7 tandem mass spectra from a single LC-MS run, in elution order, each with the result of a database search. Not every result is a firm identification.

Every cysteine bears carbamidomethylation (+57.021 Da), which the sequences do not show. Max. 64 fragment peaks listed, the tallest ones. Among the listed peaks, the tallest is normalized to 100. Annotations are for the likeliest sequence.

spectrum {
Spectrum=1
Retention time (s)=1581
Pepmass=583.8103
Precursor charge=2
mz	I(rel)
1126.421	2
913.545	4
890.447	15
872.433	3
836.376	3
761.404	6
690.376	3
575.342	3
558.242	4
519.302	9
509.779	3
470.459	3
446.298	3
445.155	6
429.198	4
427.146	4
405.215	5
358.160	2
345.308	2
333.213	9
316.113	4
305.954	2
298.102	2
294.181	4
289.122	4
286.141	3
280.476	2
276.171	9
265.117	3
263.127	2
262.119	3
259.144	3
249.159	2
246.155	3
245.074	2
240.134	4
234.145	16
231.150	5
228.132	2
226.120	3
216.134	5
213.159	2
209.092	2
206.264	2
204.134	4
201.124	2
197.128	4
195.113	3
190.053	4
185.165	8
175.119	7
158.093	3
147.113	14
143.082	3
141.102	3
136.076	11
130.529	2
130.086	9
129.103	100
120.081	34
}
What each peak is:
147.113  y1 +K
234.145  y2 +S
333.213  y3 +V
446.298  y4 +I
575.342  y5 +E
690.376  y6 +D
761.404  y7 +A
890.447  y8 +E
509.779  y9^2 +K
276.171  b2 +FK
405.215  b3 +E
129.103  y1-H2O
130.086  y1-NH3
216.134  y2-H2O
872.433  y8-H2O
259.144  b2-NH3
298.102  int. EAD-H2O
316.113  int. EAD
358.160  int. DEI
429.198  int. ADEI
445.155  int. EADE
120.081  immonium F
Candidate: FKEADEIVSK at M+1
Probability: 0.99
Chemical formula: C52H84N12O18
Theoretical neutral mass: 1164.6027 Da
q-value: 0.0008

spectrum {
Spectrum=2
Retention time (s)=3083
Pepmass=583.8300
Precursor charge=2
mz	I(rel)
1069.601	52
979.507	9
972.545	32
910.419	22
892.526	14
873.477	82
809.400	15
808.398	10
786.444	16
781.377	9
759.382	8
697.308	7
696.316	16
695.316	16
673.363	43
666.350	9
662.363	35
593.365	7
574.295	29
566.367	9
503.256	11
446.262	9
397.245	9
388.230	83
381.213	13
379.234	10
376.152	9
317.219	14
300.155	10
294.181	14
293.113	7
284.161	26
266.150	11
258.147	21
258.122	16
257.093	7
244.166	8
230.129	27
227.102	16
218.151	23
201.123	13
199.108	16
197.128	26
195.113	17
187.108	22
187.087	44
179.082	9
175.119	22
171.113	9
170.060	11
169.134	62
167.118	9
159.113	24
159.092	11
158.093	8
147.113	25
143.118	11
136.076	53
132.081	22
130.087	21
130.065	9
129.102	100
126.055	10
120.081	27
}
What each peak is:
175.119  y1 +R
388.230  y4 +GVG
503.256  y5 +D
574.295  y6 +A
673.363  y7 +V
786.444  y8 +I
873.477  y9 +S
972.545  y10 +V
1069.601  y11 +P
195.113  b2 +PP
294.181  b3 +V
381.213  b4 +S
593.365  b6 +IV
158.093  y1-NH3
167.118  a2
266.150  int. PVS-H2O
284.161  int. PVS
397.245  int. PVSI
Candidate: PPVSIVADGVGR
Probability: 0.99
Chemical formula: C51H87N15O16
Theoretical neutral mass: 1165.6455 Da
Precursor error: -0.1 ppm
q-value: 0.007
Cleavage: one end was not made by the enzyme

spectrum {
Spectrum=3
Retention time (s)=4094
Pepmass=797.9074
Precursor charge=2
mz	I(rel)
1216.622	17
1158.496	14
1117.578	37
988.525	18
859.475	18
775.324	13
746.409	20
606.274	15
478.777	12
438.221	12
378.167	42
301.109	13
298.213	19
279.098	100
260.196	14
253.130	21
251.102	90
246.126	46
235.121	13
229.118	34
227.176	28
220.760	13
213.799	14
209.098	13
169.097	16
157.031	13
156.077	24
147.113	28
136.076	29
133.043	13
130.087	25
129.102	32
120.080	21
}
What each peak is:
147.113  y1 +K
260.196  y2 +I
746.409  y6
859.475  y7 +L
988.525  y8 +E
1117.578  y9 +E
1216.622  y10 +V
279.098  b2 +DY
378.167  b3 +V
606.274  b5 +VE
129.102  y1-H2O
130.087  y1-NH3
251.102  a2
229.118  int. VE
136.076  immonium Y
Candidate: DYVVEELKEDNIK at M+1
Probability: 0.99
Chemical formula: C70H112N16O26
Theoretical neutral mass: 1592.7934 Da
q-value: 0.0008

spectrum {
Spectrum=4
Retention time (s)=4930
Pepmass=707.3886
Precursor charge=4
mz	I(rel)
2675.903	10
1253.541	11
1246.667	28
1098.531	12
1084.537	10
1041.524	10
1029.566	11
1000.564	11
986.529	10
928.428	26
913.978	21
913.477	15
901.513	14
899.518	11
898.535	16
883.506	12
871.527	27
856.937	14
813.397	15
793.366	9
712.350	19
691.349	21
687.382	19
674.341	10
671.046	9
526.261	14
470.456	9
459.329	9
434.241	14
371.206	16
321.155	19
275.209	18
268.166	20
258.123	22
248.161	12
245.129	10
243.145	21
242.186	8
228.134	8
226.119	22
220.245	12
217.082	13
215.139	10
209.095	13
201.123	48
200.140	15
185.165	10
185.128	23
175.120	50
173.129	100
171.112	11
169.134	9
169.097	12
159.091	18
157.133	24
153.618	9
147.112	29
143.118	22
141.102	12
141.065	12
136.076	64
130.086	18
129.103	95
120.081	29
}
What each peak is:
147.112  y1 +K
275.209  y2 +K
459.329  y4 +AL
871.527  y8
1246.667  y11 +PYD
856.937  y15^2
913.477  y16^2 +L
201.123  b2 +SI
687.382  b6
901.513  b8 +IT
129.103  y1-H2O
130.086  y1-NH3
883.506  b8-H2O
173.129  a2
120.081  immonium F
136.076  immonium Y
913.978  y16^2 iso1
Candidate: SINKPFITVLNSQHPYDPDTVALKK at M+1
Probability: 0.90
Chemical formula: C129H205N33O38
Theoretical neutral mass: 2824.5123 Da
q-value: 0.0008

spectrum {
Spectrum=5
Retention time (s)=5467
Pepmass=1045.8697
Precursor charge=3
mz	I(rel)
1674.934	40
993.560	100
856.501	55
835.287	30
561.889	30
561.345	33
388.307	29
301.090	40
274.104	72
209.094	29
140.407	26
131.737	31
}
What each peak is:
856.501  y10
993.560  y11 +H
1674.934  y18
274.104  b3 +TGD
Candidate: TGDITKEDSDAIVNPANSALQHGGGAALAIAR at M+2
Probability: 0.55
Other possibilities: something else (confidence 0.45)

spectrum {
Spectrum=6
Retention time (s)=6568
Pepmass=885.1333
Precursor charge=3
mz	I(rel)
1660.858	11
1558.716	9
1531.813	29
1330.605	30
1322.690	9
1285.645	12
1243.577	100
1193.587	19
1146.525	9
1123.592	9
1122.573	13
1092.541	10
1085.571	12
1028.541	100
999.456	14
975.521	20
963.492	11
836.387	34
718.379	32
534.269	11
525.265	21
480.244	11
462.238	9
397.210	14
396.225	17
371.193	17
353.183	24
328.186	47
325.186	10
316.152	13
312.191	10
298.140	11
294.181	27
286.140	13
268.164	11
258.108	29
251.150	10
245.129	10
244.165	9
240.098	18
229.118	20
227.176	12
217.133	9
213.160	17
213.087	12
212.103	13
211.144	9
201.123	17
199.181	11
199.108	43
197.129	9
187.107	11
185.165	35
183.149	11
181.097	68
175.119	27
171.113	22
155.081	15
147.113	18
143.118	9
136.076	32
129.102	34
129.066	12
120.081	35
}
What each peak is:
175.119  y1 +R
963.492  y8
1092.541  y9 +E
1193.587  y10 +T
1531.813  y13 +PIK
1660.858  y14 +E
1028.541  y18^2
286.140  b3 +ADV
975.521  b10-NH3
268.164  int. IPG
294.181  int. PTI-H2O
312.191  int. PTI
353.183  int. IQE-H2O
371.193  int. IQE
396.225  int. PGIQ
525.265  int. PGIQE
120.081  immonium F
Candidate: ADVPTIPGIQEPIKTEEQALEFAR at M+1
Probability: 0.90
Chemical formula: C118H190N30O39
Theoretical neutral mass: 2651.3806 Da
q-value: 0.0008

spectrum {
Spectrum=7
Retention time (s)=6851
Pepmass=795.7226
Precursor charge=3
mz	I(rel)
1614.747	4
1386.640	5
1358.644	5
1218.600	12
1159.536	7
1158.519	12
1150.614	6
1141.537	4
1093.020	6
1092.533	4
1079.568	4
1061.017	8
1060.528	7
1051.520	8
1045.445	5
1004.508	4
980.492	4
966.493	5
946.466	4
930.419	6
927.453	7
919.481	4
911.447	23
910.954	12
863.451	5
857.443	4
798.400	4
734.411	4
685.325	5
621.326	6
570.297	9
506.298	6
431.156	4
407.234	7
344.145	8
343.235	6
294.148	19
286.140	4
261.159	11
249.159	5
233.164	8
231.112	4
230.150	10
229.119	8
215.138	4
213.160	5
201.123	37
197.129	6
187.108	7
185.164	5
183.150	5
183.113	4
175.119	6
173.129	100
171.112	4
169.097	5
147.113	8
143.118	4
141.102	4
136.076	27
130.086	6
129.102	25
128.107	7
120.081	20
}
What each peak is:
147.113  y1 +K
294.148  y2 +M[Oxidation]
407.234  y3 +I
570.297  y4 +Y
685.325  y5 +D
798.400  y6 +L
927.453  y7 +E
1141.537  y9 +DV
1092.533  y18^2
201.123  b2 +TV
1358.644  b12
129.102  y1-H2O
130.086  y1-NH3
230.150  y2-CH4SO
343.235  y3-CH4SO
506.298  y4-CH4SO
621.326  y5-CH4SO
734.411  y6-CH4SO
863.451  y7-CH4SO
1060.528  y18-CH4SO^2
183.113  b2-H2O
173.129  a2
185.164  int. VL-CO
197.129  int. TL-H2O
213.160  int. VL
215.138  int. TL
229.119  int. LD
344.145  int. EDV
136.076  immonium Y
Candidate: TVLDTLREEGEDVELDYIM[Oxidation]K at M+1
Probability: 0.99
Chemical formula: C102H166N24O39S
Theoretical neutral mass: 2383.1465 Da
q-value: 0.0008

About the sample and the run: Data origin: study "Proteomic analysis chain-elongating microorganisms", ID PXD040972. Recorded for this sample: organism: Clostridium kluyveri-dominated enrichment culture; material: cell pellet; medium: mineral medium. Digest: trypsin. Fragmentation by HCD; spectra measured on Q Exactive.